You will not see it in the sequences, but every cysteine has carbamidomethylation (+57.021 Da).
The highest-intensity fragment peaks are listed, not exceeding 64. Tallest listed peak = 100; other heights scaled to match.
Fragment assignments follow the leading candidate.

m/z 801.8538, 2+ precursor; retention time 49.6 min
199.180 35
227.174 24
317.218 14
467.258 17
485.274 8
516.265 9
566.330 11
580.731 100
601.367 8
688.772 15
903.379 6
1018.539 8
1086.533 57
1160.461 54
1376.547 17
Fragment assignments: 903.379 = y8+, 1160.461 = y10+ +PC, 580.731 = y10++, 1376.547 = y12+ +TD, 688.772 = y12++, 227.174 = b2+ +II, 199.180 = a2+
Match: IITDPCTSCHGEGR
Confidence in the match: 60%
Other possibilities: another sequence or form, probability 40%
Measured neutral mass: 1601.693 Da

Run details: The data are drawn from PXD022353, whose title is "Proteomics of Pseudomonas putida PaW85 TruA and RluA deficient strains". The sample was prepared from Pseudomonas putida KT2440. Conditions of this sample: strain: PaW85 (KT2440 isogenic); material: whole cells; genotype: wild type; medium: M9 glucose + casamino acids; time: mid-log phase. Peptides were generated by digestion with trypsin. Acquisition instrument: LTQ Orbitrap XL.